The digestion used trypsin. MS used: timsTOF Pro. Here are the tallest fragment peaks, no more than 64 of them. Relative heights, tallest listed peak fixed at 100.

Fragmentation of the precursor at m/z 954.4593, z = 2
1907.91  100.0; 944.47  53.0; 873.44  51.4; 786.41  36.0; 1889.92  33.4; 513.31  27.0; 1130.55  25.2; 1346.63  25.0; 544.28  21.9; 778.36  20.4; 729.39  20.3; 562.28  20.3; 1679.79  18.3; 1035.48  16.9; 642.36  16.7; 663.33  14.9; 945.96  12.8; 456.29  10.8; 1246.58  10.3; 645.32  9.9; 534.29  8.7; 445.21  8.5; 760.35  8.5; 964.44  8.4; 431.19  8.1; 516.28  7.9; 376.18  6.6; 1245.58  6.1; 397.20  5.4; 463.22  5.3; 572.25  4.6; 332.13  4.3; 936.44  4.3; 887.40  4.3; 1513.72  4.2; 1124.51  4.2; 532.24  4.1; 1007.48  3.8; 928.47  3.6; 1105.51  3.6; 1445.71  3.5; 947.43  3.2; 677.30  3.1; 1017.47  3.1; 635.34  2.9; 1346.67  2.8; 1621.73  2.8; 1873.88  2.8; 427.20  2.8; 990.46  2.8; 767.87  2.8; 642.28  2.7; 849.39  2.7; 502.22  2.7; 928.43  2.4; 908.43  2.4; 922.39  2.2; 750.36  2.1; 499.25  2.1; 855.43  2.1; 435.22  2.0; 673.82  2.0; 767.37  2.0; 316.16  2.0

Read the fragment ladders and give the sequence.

The 2+ precursor at m/z 954.4593 corresponds to a neutral mass of 1906.904 Da.

The y series is read from the C-terminus and starts from water plus a proton (19.018):
y? 456.29: +437.27 = a gap that this step does not resolve
y? 513.31: +57.02 = G
y? 642.36: +129.05 = E
y? 729.39: +87.03 = S
y? 786.41: +57.02 = G
y? 873.44: +87.03 = S
y? 944.47: +71.03 = A
y? 1130.55: +186.08 = W
y? 1245.58: +115.03 = D
y? 1346.63: +101.05 = T
y? 1445.71: +99.08 = V
y? 1679.79: +234.08 = a gap, perhaps M(+15.99) + S
From the last y ion up to MH+: 228.12 = a gap, perhaps D + L/I, or E + V

b-ion series, N-terminus onward, starting at 1.007 (a proton):
b? 376.18: +375.17 = a gap that this step does not resolve
b? 463.22: +87.04 = S
b? 562.28: +99.06 = V
b? 663.33: +101.05 = T
b? 778.36: +115.03 = D
b? 964.44: +186.08 = W
b? 1035.48: +71.04 = A

b 376.18 plus y 1679.79 differs from the neutral mass plus two protons by 147.05 = F

These singly charged ions give only part of the sequence: <228.12>FSVTDWASGSEG<437.27>.

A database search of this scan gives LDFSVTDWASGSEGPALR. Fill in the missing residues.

228.12 Da is LD, whose residues add up to 228.111.
437.27 Da is PALR, whose residues add up to 437.275.
Peptide mass: 1906.906 Da (calculated).

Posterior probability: 99%
Marked peaks: y4 at 456.29, y5 +G at 513.31, y6 +E at 642.36, y7 +S at 729.39, y8 +G at 786.41, y9 +S at 873.44, y10 +A at 944.47, y11 +W at 1130.55, y12 +D at 1245.58, y13 +T at 1346.63, y13++ at 673.82, y14 +V at 1445.71, y16 +FS at 1679.79, b3 +LDF at 376.18, b4 +S at 463.22, b5 +V at 562.28, b6 +T at 663.33, b7 +D at 778.36, b8 +W at 964.44, b9 +A at 1035.48, y9-H2O at 855.43, b4-H2O at 445.21, b5-H2O at 544.28, b6-H2O at 645.32, b7-H2O at 760.35, b9-H2O at 1017.47, a5 at 534.29, a6 at 635.34, a7 at 750.36, a8 at 936.44, a9 at 1007.48, parent-NH3++ at 945.96, parent at 1907.91